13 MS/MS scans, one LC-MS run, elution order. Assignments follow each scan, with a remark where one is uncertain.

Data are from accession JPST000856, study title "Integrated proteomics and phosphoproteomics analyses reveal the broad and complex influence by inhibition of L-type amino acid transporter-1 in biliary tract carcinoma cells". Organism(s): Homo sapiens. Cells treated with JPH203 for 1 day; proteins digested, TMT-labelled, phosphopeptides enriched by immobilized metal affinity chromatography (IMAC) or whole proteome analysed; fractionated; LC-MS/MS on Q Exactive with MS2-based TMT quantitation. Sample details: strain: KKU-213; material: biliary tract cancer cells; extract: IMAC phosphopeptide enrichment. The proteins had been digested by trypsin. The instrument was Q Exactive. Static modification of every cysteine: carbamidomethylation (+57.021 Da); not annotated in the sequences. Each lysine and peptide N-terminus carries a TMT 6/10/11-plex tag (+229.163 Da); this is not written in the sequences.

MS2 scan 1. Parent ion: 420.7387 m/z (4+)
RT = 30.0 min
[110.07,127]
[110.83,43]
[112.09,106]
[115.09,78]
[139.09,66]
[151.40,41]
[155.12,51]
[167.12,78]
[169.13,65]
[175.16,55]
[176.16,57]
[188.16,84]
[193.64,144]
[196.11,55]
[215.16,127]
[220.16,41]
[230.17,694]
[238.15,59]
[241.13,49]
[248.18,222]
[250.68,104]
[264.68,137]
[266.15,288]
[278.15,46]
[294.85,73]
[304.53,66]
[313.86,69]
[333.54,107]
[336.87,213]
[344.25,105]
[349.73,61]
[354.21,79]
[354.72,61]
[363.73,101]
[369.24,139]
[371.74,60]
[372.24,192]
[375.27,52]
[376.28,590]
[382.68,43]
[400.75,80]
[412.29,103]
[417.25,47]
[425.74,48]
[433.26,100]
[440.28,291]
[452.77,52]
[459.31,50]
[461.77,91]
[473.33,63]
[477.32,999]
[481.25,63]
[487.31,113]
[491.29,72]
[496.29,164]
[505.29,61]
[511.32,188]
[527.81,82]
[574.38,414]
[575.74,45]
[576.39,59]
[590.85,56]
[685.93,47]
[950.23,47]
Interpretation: RAAPTRGS(ph)PTK
Match confidence: 80%
Could also be: RAAPT(ph)RGSPTK 20%
Species: Homo sapiens; Measured neutral mass: 1678.926 Da
Peak annotations (first sequence):
376.28  y1
477.32  y2
574.38  y3
193.64  b1²⁺
264.68  b3²⁺
363.73  b5²⁺
294.85  b6³⁺
313.86  b7³⁺
459.31  y2-H2O
527.81  y8-H3PO4²⁺
440.28  b2-NH3
511.32  b3-NH3
354.72  b5-H2O²⁺
433.26  b6-NH3²⁺
461.77  b7-NH3²⁺
112.09  immonium R-NH3
230.17  tag ion

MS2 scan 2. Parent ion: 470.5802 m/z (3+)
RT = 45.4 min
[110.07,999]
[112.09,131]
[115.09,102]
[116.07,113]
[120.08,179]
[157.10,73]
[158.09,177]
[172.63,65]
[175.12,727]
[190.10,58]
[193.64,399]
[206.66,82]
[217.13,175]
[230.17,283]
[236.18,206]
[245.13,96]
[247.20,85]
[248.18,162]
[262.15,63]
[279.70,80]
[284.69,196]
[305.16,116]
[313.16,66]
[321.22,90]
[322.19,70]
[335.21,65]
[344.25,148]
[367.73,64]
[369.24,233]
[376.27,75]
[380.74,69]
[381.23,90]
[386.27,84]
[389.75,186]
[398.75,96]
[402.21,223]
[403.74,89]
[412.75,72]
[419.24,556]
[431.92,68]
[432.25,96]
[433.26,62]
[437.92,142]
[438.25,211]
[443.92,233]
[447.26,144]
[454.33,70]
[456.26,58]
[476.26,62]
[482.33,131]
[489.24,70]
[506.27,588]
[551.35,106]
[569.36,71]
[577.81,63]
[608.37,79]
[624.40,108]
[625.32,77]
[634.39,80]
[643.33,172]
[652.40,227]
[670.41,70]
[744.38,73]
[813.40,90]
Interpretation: RLS(ph)THSPFR
Match confidence: 98%
Modified residues: phosphorylation on S3; Species: Homo sapiens; Measured neutral mass: 1408.719 Da; Residues whose order the peaks leave open: L2-S3
Peak annotations:
175.12  y1
322.19  y2
419.24  y3
506.27  y4
643.33  y5
744.38  y6
386.27  b1
193.64  b1²⁺
158.09  y1-NH3
305.16  y2-NH3
402.21  y3-NH3
489.24  y4-NH3
245.13  y4-NH3²⁺
625.32  y5-H2O
313.16  y5-H2O²⁺
813.40  y7-H3PO4
482.33  b2-NH3
284.69  b3-H3PO4²⁺
335.21  b4-H3PO4²⁺
403.74  b5-H3PO4²⁺
447.26  b6-H3PO4²⁺
437.92  p-H3PO4³⁺
110.07  immonium H
112.09  immonium R-NH3
120.08  immonium F
230.17  tag ion
438.25  p-H3PO4³⁺+i

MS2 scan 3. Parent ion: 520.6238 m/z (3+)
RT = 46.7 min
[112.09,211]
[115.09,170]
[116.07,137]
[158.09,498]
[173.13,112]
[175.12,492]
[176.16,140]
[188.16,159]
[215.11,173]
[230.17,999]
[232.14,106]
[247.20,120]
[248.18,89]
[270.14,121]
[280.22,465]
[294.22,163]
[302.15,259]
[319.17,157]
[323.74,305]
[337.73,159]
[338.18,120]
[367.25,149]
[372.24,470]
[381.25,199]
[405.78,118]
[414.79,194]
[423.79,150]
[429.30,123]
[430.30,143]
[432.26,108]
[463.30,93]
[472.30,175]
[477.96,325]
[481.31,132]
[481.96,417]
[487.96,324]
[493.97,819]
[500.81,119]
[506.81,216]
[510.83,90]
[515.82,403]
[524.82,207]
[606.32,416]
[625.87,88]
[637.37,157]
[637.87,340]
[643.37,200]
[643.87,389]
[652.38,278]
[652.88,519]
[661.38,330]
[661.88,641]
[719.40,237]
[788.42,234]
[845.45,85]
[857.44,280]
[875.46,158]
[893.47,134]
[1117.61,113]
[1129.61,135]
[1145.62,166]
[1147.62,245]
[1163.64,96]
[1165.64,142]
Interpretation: KSS(ph)ISSISGR
Match confidence: 98%
Modified residues: phosphorylation on S3; Species: Homo sapiens; Measured neutral mass: 1558.850 Da; Residues whose order the peaks leave open: none
Peak annotations:
175.12  y1
232.14  y2
319.17  y3
432.26  y4
606.32  y6
719.40  y7
294.22  b1²⁺
337.73  b2²⁺
158.09  y1-NH3
215.11  y2-NH3
302.15  y3-NH3
788.42  y8-H3PO4
875.46  y9-H3PO4
372.24  b3-H3PO4²⁺
472.30  b5-H3PO4²⁺
515.82  b6-H3PO4²⁺
487.96  p-H3PO4³⁺
112.09  immonium R-NH3
230.17  tag ion

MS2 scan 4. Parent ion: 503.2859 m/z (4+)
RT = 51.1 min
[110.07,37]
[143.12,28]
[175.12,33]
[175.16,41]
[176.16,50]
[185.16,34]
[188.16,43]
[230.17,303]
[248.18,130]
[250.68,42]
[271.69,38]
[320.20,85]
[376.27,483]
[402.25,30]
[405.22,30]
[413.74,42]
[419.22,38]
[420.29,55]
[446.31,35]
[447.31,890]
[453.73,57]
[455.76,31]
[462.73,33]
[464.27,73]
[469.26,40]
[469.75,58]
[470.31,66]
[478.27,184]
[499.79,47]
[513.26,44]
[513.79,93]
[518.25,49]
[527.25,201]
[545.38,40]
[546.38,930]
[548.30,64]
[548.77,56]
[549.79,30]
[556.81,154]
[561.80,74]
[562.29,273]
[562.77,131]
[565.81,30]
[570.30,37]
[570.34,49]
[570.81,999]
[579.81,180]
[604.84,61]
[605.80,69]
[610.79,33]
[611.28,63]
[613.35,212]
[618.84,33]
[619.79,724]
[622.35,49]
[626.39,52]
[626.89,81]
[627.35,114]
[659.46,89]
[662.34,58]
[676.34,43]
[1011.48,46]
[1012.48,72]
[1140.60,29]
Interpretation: RRS(ph)GASEANLIVAK
Match confidence: 98%
Modified residues: phosphorylation on S3; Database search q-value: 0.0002; Species: Homo sapiens; Measured neutral mass: 2009.114 Da; Residues whose order the peaks leave open: R1-R2, S3-A5
Peak annotations:
376.27  y1
447.31  y2
546.38  y3
659.46  y4
271.69  b2²⁺
419.22  b5²⁺
462.73  b6²⁺
527.25  b7²⁺
562.77  b8²⁺
619.79  b9²⁺
676.34  b10²⁺
413.74  b6-H3PO4²⁺
453.73  b6-H2O²⁺
478.27  b7-H3PO4²⁺
518.25  b7-H2O²⁺
513.79  b8-H3PO4²⁺
1140.60  b9-H3PO4
570.81  b9-H3PO4²⁺
610.79  b9-H2O²⁺
611.28  b9-NH3²⁺
627.35  b10-H3PO4²⁺
230.17  tag ion

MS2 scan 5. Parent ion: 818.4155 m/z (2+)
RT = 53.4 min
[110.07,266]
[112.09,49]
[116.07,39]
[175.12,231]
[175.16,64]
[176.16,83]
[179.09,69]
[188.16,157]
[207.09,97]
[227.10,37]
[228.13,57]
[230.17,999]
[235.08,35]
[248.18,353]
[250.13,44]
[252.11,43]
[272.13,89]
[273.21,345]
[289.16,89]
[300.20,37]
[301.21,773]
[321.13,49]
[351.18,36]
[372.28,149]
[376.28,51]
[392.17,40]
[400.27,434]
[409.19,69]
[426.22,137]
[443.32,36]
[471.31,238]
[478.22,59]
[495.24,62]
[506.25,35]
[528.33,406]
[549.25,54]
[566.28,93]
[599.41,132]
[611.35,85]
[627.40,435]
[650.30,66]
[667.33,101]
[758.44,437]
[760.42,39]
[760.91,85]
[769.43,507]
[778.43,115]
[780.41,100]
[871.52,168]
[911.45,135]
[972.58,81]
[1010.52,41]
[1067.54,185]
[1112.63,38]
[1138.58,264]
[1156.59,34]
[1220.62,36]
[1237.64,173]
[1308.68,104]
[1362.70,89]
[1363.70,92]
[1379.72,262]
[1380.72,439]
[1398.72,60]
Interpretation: AVAGVMITAS(ph)HNR
Match confidence: 99%
Modified residues: phosphorylation on S10; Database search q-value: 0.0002; Species: Homo sapiens; Measured neutral mass: 1634.816 Da; Residues whose order the peaks leave open: A9-S10
Peak annotations:
175.12  y1
289.16  y2
426.22  y3
301.21  b1
400.27  b2
471.31  b3
528.33  b4
627.40  b5
758.44  b6
871.52  b7
972.58  b8
272.13  y2-NH3
409.19  y3-NH3
495.24  y4-H3PO4
566.28  y5-H3PO4
667.33  y6-H3PO4
780.41  y7-H3PO4
911.45  y8-H3PO4
1010.52  y9-H3PO4
1067.54  y10-H3PO4
1138.58  y11-H3PO4
1237.64  y12-H3PO4
1112.63  b10-H3PO4
273.21  a1
372.28  a2
443.32  a3
599.41  a5
769.43  p-H3PO4²⁺
228.13  int. VAG
252.11  int. HN
110.07  immonium H
112.09  immonium R-NH3
230.17  tag ion

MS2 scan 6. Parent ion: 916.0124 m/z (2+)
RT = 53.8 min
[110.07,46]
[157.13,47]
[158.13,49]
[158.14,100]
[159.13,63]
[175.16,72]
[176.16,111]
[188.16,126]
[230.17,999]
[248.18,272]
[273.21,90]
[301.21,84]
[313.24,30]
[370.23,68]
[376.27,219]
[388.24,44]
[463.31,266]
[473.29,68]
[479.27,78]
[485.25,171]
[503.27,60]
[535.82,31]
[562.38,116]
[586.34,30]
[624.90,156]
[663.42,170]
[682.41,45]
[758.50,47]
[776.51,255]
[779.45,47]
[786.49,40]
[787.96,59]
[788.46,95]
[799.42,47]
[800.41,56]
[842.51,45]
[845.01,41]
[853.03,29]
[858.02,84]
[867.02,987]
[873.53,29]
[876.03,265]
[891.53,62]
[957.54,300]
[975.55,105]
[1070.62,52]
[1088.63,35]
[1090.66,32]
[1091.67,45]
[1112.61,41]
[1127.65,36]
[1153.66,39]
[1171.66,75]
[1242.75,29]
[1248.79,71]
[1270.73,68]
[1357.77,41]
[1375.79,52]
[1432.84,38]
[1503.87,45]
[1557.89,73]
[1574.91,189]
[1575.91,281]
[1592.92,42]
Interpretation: AS(ph)DKDITVSK
Match confidence: 99%
Modified residues: phosphorylation on S2; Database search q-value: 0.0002; Species: Homo sapiens; Measured neutral mass: 1830.010 Da; Residues whose order the peaks leave open: none
Peak annotations:
376.27  y1
463.31  y2
562.38  y3
663.42  y4
776.51  y5
891.53  y6
1248.79  y7
624.90  y7²⁺
682.41  y8²⁺
301.21  b1
758.50  y5-H2O
873.53  y6-H2O
1432.84  y9-H3PO4
370.23  b2-H3PO4
485.25  b3-H3PO4
842.51  b4-H3PO4
957.54  b5-H3PO4
479.27  b5-H3PO4²⁺
1070.62  b6-H3PO4
535.82  b6-H3PO4²⁺
1171.66  b7-H3PO4
586.34  b7-H3PO4²⁺
1270.73  b8-H3PO4
1357.77  b9-H3PO4
273.21  a1
867.02  p-H3PO4²⁺
473.29  int. DK
230.17  tag ion

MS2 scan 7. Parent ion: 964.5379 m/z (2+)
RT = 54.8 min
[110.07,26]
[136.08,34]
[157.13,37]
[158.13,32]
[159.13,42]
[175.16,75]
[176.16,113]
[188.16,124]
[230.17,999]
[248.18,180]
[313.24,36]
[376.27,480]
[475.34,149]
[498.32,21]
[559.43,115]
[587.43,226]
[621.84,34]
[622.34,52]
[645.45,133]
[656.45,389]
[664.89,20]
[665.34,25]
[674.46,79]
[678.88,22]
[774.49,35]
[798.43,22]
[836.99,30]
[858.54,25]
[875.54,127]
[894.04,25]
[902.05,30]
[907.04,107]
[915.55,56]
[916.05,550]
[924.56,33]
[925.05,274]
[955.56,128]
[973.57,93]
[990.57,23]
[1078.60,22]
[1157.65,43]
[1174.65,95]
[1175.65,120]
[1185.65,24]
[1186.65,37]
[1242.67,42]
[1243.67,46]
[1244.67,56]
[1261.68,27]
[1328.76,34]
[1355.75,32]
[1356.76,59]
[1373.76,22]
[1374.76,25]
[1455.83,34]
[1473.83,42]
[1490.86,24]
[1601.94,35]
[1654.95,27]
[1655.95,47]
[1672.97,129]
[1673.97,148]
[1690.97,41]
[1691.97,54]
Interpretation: KS(ph)PSDTEGLVK
Match confidence: 85%
Could also be: KSPS(ph)DTEGLVK 15%
Modified residues: phosphorylation on S2; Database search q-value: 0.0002; Species: Homo sapiens; Measured neutral mass: 1927.061 Da; Residues whose order the peaks leave open: P3-S4, G8-L9
Peak annotations (first sequence):
376.27  y1
475.34  y2
645.45  y4
774.49  y5
875.54  y6
990.57  y7
1174.65  y9
587.43  b1
1243.67  y10-H3PO4
622.34  y10-H3PO4²⁺
656.45  b2-H3PO4
955.56  b5-H3PO4
1185.65  b7-H3PO4
1242.67  b8-H3PO4
621.84  b8-H3PO4²⁺
1355.75  b9-H3PO4
559.43  a1
915.55  p-H3PO4²⁺
230.17  tag ion
1175.65  y9+i
1244.67  y10-H3PO4+i

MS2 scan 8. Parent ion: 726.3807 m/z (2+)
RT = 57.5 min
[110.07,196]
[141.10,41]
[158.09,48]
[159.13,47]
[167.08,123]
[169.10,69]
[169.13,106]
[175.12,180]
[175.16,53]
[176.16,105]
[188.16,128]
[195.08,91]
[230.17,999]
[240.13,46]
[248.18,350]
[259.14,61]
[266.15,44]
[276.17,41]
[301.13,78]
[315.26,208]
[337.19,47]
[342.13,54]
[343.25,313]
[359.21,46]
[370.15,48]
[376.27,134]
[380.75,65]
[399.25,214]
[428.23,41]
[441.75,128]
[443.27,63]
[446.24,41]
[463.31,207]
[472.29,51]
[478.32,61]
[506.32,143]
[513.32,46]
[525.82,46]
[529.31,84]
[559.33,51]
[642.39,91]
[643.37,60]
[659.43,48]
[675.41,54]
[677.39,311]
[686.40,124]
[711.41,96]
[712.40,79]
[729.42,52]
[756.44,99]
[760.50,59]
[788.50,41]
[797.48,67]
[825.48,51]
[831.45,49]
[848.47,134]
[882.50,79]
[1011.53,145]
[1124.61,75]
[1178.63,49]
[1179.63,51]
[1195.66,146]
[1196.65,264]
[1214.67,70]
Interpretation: LYHS(ph)LGPVTR
Match confidence: 99%
Modified residues: phosphorylation on S4; Species: Homo sapiens; Measured neutral mass: 1450.747 Da; Residues whose order the peaks leave open: P7-V8
Peak annotations:
175.12  y1
276.17  y2
472.29  y4
529.31  y5
642.39  y6
343.25  b1
506.32  b2
643.37  b3
158.09  y1-NH3
259.14  y2-NH3
711.41  y7-H3PO4
848.47  y8-H3PO4
1011.53  y9-H3PO4
712.40  b4-H3PO4
825.48  b5-H3PO4
882.50  b6-H3PO4
441.75  b6-H3PO4²⁺
315.26  a1
478.32  a2
677.39  p-H3PO4²⁺
110.07  immonium H
230.17  tag ion

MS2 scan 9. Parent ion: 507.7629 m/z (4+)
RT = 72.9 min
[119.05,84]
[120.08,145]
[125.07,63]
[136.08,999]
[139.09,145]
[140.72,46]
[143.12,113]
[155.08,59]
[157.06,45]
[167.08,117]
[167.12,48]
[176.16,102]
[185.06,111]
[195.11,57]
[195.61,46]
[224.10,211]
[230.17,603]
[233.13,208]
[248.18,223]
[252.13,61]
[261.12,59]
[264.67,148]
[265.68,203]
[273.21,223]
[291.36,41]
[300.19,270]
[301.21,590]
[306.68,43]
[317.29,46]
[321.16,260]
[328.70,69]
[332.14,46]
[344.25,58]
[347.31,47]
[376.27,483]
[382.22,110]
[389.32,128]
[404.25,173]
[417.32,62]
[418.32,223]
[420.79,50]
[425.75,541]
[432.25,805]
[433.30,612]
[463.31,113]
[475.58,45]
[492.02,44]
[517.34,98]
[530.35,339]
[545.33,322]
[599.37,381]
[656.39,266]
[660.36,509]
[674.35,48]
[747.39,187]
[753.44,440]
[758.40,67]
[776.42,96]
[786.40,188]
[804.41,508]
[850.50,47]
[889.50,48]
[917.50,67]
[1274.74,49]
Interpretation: AMLDSGIYPPGS(ph)PGK
Match confidence: 99%
Modified residues: phosphorylation on S12; Species: Homo sapiens; Measured neutral mass: 2027.022 Da; Residues whose order the peaks leave open: Y8-S12
Peak annotations:
376.27  y1
433.30  y2
530.35  y3
265.68  y3²⁺
301.21  b1
432.25  b2
545.33  b3
660.36  b4
747.39  b5
804.41  b6
917.50  b7
599.37  y4-H3PO4
300.19  y4-H3PO4²⁺
656.39  y5-H3PO4
328.70  y5-H3PO4²⁺
753.44  y6-H3PO4
425.75  y7-H3PO4²⁺
786.40  b6-H2O
273.21  a1
404.25  a2
517.34  a3
776.42  a6
889.50  a7
155.08  int. PG
167.12  int. PP-CO
195.11  int. PP
233.13  int. YP-CO
252.13  int. PPG
261.12  int. YP
136.08  immonium Y
230.17  tag ion

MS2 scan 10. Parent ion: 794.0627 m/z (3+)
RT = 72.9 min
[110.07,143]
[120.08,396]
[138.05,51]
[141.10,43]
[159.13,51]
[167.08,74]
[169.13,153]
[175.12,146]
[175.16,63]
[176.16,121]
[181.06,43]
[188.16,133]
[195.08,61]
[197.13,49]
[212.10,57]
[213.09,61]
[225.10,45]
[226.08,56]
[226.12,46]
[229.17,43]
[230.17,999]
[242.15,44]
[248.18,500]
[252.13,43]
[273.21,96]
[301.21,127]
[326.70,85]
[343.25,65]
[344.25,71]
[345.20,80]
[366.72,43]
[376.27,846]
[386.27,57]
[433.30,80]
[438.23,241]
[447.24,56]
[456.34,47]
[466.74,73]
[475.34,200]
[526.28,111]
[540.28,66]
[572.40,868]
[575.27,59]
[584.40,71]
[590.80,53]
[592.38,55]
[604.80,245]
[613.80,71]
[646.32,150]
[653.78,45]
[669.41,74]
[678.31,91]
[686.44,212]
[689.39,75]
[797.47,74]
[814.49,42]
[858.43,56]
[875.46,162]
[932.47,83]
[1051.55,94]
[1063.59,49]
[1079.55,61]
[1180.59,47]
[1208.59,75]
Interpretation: RSFS(ph)ADGFEM(ox)LQNPVK
Match confidence: 70%
Could also be: RS(ph)FSADGFEM(ox)LQNPVK 30%
Species: Homo sapiens; Measured neutral mass: 2379.166 Da
Peak annotations (first sequence):
376.27  y1
475.34  y2
572.40  y3
686.44  y4
814.49  y5
386.27  b1
653.78  b9²⁺
669.41  y4-NH3
797.47  y5-NH3
689.39  b4-H3PO4
345.20  b4-H3PO4²⁺
875.46  b6-H3PO4
438.23  b6-H3PO4²⁺
932.47  b7-H3PO4
466.74  b7-H3PO4²⁺
1079.55  b8-H3PO4
540.28  b8-H3PO4²⁺
1208.59  b9-H3PO4
604.80  b9-H3PO4²⁺
678.31  b10-H3PO4²⁺
592.38  a3
169.13  int. PV-CO
197.13  int. PV
212.10  int. NP
242.15  int. LQ
120.08  immonium F
230.17  tag ion

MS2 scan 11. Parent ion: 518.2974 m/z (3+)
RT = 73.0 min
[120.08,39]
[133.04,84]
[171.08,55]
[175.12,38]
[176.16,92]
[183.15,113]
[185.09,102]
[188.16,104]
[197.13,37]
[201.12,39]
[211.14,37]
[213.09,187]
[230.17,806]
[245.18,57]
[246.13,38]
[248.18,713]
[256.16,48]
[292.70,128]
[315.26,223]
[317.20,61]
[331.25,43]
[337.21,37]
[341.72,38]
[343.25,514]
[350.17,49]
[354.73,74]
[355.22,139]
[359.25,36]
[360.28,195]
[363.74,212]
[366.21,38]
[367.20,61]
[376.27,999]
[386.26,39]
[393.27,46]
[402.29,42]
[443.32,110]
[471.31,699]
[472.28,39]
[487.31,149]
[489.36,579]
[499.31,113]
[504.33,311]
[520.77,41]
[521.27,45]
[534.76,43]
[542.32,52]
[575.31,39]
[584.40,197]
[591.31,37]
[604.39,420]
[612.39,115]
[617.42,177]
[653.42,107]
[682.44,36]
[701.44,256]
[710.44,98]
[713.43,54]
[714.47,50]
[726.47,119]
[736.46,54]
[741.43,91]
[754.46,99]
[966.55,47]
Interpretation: LQIST(ph)PDIK
Match confidence: 60%
Could also be: LQIS(ph)TPDIK 40%
Species: Homo sapiens; Measured neutral mass: 1551.870 Da
Peak annotations (first sequence):
376.27  y1
489.36  y2
245.18  y2²⁺
604.39  y3
701.44  y4
343.25  b1
471.31  b2
584.40  b3
359.25  y1-NH3
653.42  b4-H2O
754.46  b5-H3PO4
966.55  b7-H3PO4
315.26  a1
443.32  a2
185.09  int. PD-CO
201.12  int. IS
213.09  int. PD
230.17  tag ion

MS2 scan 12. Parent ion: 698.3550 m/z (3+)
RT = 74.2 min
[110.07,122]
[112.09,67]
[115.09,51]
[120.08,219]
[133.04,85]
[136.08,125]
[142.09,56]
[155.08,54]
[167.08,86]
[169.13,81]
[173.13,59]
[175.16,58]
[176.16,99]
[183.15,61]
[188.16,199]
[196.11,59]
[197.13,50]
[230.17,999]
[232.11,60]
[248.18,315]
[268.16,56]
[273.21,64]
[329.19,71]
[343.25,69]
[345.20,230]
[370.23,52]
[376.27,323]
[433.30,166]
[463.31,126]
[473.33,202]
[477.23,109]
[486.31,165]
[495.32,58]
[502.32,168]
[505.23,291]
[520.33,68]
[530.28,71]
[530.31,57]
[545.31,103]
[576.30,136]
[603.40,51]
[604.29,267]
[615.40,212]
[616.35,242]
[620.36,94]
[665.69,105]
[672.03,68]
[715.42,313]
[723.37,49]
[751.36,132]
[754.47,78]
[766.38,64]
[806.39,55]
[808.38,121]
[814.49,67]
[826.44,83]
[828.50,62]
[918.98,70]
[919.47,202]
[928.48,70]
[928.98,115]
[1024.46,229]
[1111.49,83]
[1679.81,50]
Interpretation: DCVFGTDSLRLS(ph)GK
Match confidence: 95%
Modified residues: phosphorylation on S12; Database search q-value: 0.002; Species: Homo sapiens; Measured neutral mass: 2092.043 Da; Residues whose order the peaks leave open: T6-D7, L9-S12
Peak annotations:
376.27  y1
433.30  y2
530.28  y12³⁺
345.20  b1
505.23  b2
604.29  b3
751.36  b4
808.38  b5
1024.46  b7
1111.49  b8
502.32  y3-H3PO4
615.40  y4-H3PO4
486.31  y7-H3PO4²⁺
477.23  a2
576.30  a3
723.37  a4
665.69  p-H3PO4³⁺
112.09  immonium R-NH3
120.08  immonium F
133.04  immonium C(cam)
230.17  tag ion

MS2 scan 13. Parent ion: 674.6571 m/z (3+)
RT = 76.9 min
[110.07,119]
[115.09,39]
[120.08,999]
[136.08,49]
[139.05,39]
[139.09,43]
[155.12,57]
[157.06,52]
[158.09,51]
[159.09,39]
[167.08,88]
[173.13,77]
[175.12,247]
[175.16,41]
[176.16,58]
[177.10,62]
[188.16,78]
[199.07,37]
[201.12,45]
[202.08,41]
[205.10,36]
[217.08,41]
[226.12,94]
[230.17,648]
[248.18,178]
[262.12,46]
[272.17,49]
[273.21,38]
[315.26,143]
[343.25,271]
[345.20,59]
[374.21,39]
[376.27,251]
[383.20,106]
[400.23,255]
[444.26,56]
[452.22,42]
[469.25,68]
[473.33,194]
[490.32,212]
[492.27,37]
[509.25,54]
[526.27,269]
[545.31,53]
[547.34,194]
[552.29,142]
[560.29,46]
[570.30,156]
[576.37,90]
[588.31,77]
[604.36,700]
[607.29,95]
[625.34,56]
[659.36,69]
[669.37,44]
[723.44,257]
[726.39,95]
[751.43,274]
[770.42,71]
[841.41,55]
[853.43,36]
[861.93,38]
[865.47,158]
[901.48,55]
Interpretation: LFGGFNSSDTVTS(ph)PQR
Match confidence: 95%
Modified residues: phosphorylation on S13; Species: Homo sapiens; Measured neutral mass: 2020.949 Da; Residues whose order the peaks leave open: S7-S13, P14-Q15
Peak annotations:
175.12  y1
400.23  y3
343.25  b1
490.32  b2
547.34  b3
604.36  b4
751.43  b5
865.47  b6
158.09  y1-NH3
383.20  y3-NH3
469.25  y4-H3PO4
570.30  y5-H3PO4
669.37  y6-H3PO4
770.42  y7-H3PO4
315.26  a1
576.37  a4
723.44  a5
173.13  int. TV-CO
177.10  int. FG-CO
199.07  int. DT-H2O
201.12  int. TV
202.08  int. NS
205.10  int. FG
217.08  int. DT
226.12  int. PQ
262.12  int. FN
120.08  immonium F
230.17  tag ion